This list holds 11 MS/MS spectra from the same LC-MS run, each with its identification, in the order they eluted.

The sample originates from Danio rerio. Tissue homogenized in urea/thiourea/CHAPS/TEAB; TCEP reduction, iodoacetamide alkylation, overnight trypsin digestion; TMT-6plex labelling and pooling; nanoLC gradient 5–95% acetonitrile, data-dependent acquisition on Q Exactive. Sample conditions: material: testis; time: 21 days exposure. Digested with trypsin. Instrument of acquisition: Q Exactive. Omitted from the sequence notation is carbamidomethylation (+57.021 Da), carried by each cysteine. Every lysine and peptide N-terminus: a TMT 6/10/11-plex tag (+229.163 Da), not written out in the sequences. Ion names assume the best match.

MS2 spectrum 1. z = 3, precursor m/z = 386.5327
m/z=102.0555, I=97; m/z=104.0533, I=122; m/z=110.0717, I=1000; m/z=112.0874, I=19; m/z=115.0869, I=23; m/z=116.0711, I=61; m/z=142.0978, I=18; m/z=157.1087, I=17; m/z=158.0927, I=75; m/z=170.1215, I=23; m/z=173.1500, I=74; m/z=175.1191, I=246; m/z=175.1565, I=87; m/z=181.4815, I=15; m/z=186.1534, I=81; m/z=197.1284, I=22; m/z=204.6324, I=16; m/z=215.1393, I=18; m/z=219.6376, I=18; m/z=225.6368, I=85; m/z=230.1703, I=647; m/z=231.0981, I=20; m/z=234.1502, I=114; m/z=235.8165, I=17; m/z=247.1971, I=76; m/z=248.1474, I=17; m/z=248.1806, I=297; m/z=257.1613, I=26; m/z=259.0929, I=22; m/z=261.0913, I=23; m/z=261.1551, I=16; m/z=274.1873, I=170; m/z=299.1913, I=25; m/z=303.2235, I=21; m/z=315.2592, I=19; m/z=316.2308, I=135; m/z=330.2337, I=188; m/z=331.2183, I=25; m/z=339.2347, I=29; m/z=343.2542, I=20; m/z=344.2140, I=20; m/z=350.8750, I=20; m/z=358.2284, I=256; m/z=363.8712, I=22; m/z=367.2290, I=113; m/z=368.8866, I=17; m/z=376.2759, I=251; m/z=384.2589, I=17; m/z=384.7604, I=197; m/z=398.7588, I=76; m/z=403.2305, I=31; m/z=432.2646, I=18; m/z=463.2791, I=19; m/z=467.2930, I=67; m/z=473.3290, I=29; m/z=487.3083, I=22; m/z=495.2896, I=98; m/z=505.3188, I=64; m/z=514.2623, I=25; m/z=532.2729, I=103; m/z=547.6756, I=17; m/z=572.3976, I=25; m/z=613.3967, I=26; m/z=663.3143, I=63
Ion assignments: 175.1191 y1, 274.1873 y2, 403.2305 y3, 532.2729 y4, 663.3143 y5, 358.2284 b1, 495.2896 b2, 248.1474 b2^2, 157.1087 y1-18, 158.0927 y1-17, 257.1613 y2-17, 514.2623 y4-18, 330.2337 a1, 467.2930 a2, 231.0981 internal EE-28, 259.0929 internal EE, 261.0913 internal ME, 102.0555 imm. E, 104.0533 imm. M, 110.0717 imm. H, 112.0874 imm. R-17, 230.1703 whole tag
Likeliest peptide: QHMEEVR (confidence 99%)
Modified residues: only the fixed ones
Calculated monoisotopic mass: 1156.5862 Da
Precursor error: -8.5 ppm
Matched intensity: 59%
Backbone bonds with an ion: 6 of 6
Protein match: Apolipoprotein A-Ib (apoa1b, A0A0R4IKF0)

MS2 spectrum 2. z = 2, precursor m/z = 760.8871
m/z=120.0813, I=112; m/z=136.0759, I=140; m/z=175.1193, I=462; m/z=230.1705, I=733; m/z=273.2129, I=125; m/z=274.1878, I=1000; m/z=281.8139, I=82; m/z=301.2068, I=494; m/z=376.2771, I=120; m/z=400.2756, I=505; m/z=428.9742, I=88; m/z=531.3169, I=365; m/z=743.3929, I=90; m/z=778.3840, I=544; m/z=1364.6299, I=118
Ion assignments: 175.1193 y1, 274.1878 y2, 778.3840 y7, 301.2068 b1, 400.2756 b2, 531.3169 b3, 743.3929 b5, 273.2129 a1, 120.0813 imm. F, 230.1705 whole tag
Likeliest peptide: AVMPDGQFGDVR (confidence 99%)
Modified residues: only the fixed ones
Calculated monoisotopic mass: 1519.7656 Da
Precursor error: -3.9 ppm
Matched intensity: 89%
Backbone bonds with an ion: 6 of 11
Protein match: Peroxiredoxin-1 isoform X1 (prdx1, A0AC58GT66)

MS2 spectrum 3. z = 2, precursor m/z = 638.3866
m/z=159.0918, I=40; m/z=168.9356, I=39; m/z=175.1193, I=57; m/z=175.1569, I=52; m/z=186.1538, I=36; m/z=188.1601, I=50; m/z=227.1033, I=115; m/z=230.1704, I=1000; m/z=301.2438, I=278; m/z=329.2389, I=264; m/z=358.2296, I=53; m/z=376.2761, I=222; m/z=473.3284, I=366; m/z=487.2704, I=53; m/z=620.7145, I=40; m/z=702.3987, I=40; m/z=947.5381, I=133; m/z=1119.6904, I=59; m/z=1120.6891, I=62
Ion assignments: 376.2761 y1, 473.3284 y2, 947.5381 y6, 329.2389 b1, 702.3987 b4, 301.2438 a1, 227.1033 internal PE, 230.1704 whole tag
Likeliest peptide: VPEFTPK (confidence 95%)
Modified residues: only the fixed ones
Calculated monoisotopic mass: 1274.7640 Da
Precursor error: -4.2 ppm
Matched intensity: 82%
Backbone bonds with an ion: 4 of 6

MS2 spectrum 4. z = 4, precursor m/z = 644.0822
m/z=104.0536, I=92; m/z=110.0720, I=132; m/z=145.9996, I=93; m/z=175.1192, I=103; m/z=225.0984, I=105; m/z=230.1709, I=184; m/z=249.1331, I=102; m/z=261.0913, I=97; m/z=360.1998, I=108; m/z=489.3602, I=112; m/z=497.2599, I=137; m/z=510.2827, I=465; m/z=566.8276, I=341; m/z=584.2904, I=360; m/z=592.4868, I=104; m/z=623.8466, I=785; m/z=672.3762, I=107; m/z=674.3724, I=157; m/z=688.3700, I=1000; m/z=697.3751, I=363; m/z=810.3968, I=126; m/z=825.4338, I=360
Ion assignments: 175.1192 y1, 360.1998 y3, 497.2599 y4, 249.1331 y4^2, 584.2904 y5, 697.3751 y6, 825.4338 y7, 510.2827 b5^2, 566.8276 b6^2, 623.8466 b7^2, 688.3700 b8^2, 225.0984 internal SH, 261.0913 internal ME, 104.0536 imm. M, 110.0720 imm. H, 230.1709 whole tag
Likeliest peptide: KMEGDLNEMEIQLSHANR (confidence 99%)
Modified residues: only the fixed ones
Calculated monoisotopic mass: 2572.3143 Da
Precursor error: -5.7 ppm
Matched intensity: 87%
Backbone bonds with an ion: 10 of 17

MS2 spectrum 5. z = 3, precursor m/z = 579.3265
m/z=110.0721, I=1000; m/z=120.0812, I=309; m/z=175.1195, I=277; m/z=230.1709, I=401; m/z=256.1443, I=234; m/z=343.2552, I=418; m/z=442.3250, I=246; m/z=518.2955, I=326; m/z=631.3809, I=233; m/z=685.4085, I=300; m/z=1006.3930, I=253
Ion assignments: 175.1195 y1, 518.2955 y4, 631.3809 y5, 343.2552 b1, 442.3250 b2, 685.4085 b4, 110.0721 imm. H, 230.1709 whole tag
Likeliest peptide: LVQDHPWLLTER (confidence 99%)
Modified residues: only the fixed ones
Calculated monoisotopic mass: 1734.9620 Da
Precursor error: -2.5 ppm
Matched intensity: 80%
Backbone bonds with an ion: 6 of 11
Protein match: ATP-citrate synthase isoform X1 (aclya, A0AC58ILN4)

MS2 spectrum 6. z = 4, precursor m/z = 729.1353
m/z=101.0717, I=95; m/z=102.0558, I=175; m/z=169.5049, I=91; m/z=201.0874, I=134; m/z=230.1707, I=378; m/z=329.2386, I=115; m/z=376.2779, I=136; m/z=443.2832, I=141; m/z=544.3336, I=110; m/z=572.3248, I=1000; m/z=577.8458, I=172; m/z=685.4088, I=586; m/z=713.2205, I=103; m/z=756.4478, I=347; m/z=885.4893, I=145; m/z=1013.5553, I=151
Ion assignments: 376.2779 y1, 577.8458 y5^2, 329.2386 b1, 443.2832 b2, 572.3248 b3, 685.4088 b4, 756.4478 b5, 885.4893 b6, 1013.5553 b7, 544.3336 a3, 201.0874 internal AE, 101.0717 imm. Q, 102.0558 imm. E, 230.1707 whole tag
Likeliest peptide: VNEIAEQLESTNSDYEKEK (confidence 99%)
Modified residues: only the fixed ones
Calculated monoisotopic mass: 2912.5223 Da
Precursor error: -3.5 ppm
Matched intensity: 95%
Backbone bonds with an ion: 9 of 18
Protein match: 60 kDa heat shock protein, mitochondrial (hspd1, Q803B0)

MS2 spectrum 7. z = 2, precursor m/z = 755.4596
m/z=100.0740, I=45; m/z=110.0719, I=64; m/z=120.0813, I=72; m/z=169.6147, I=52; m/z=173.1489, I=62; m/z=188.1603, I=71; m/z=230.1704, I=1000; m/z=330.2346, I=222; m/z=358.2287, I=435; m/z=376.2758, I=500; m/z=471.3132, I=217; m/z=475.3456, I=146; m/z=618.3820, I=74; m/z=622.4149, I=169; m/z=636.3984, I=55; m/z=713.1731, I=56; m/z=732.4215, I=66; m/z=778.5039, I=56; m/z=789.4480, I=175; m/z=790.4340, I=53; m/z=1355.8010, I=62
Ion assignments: 376.2758 y1, 475.3456 y2, 622.4149 y3, 778.5039 y5, 358.2287 b1, 471.3132 b2, 618.3820 b3, 732.4215 b4, 789.4480 b5, 330.2346 a1, 120.0813 imm. F, 230.1704 whole tag
Likeliest peptide: QIFNGVFVK (confidence 99%)
Modified residues: only the fixed ones
Calculated monoisotopic mass: 1508.9121 Da
Precursor error: -4.9 ppm
Matched intensity: 86%
Backbone bonds with an ion: 8 of 8
Protein match: Large ribosomal subunit protein uL30 (rpl7, Q6Q417)

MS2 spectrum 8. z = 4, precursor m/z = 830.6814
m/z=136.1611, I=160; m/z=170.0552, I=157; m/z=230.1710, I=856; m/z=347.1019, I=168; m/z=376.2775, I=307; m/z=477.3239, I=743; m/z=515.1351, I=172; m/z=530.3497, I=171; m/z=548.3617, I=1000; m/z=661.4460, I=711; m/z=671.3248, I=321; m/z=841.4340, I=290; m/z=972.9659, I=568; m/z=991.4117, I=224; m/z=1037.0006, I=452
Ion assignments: 376.2775 y1, 477.3239 y2, 548.3617 y3, 661.4460 y4, 671.3248 b3, 841.4340 b5, 972.9659 b14^2, 1037.0006 b15^2, 530.3497 y3-18, 230.1710 whole tag
Likeliest peptide: YYDLGLPYRDQTDDQVTIDSAIATK (confidence 90%)
Modified residues: only the fixed ones
Calculated monoisotopic mass: 3318.7025 Da
Precursor error: -1.8 ppm
Matched intensity: 86%
Backbone bonds with an ion: 8 of 24
Protein match: Isocitrate dehydrogenase [NADP] (idh2, Q7ZUP6)

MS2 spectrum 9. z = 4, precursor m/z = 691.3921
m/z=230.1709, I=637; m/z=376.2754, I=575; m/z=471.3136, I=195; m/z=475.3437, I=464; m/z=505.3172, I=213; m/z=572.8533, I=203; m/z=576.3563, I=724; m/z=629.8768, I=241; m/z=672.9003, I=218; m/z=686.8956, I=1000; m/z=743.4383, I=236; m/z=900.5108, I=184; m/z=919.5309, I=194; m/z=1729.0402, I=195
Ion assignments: 376.2754 y1, 505.3172 y2, 576.3563 y3, 919.5309 y6, 572.8533 b6^2, 629.8768 b7^2, 686.8956 b8^2, 743.4383 b9^2, 230.1709 whole tag
Likeliest peptide: KLELSDNNISGTLETLAEK (confidence 90%)
Modified residues: only the fixed ones
Calculated monoisotopic mass: 2761.5682 Da
Precursor error: -10.4 ppm
Matched intensity: 76%
Backbone bonds with an ion: 8 of 18
Protein match: Acidic leucine-rich nuclear phosphoprotein 32 family member E (anp32e, Q6NUW5)

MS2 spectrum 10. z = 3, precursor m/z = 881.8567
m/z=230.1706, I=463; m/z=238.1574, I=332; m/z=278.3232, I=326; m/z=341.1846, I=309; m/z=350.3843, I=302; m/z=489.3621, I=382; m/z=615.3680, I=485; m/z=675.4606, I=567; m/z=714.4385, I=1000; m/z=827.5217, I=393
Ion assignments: 489.3621 y2, 675.4606 y4, 615.3680 b4, 714.4385 b5, 827.5217 b6, 230.1706 whole tag
Likeliest peptide: LSGQVLNFNLPLTDQVSVIK (confidence 90%)
Modified residues: only the fixed ones
Calculated monoisotopic mass: 2642.5413 Da
Precursor error: +2.6 ppm
Matched intensity: 72%
Backbone bonds with an ion: 5 of 19
Protein match: Splicing factor 3A subunit 1 isoform X1 (sf3a1, A0AC58G8E2)

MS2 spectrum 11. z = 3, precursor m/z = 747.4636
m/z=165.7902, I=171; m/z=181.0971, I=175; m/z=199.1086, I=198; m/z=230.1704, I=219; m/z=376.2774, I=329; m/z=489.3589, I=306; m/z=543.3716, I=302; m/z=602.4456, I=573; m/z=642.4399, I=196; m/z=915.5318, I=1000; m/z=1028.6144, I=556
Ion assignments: 376.2774 y1, 489.3589 y2, 602.4456 y3, 543.3716 b3, 642.4399 b4, 915.5318 b7, 1028.6144 b8, 181.0971 internal PT-18, 199.1086 internal PT, 230.1704 whole tag
Likeliest peptide: ILSVSADIPTVAEILLK (confidence 90%)
Modified residues: only the fixed ones
Calculated monoisotopic mass: 2239.3809 Da
Precursor error: -5.3 ppm
Matched intensity: 96%
Backbone bonds with an ion: 7 of 16
Protein match: Heterogeneous nuclear ribonucleoprotein K (hnrnpk, F1QWB4)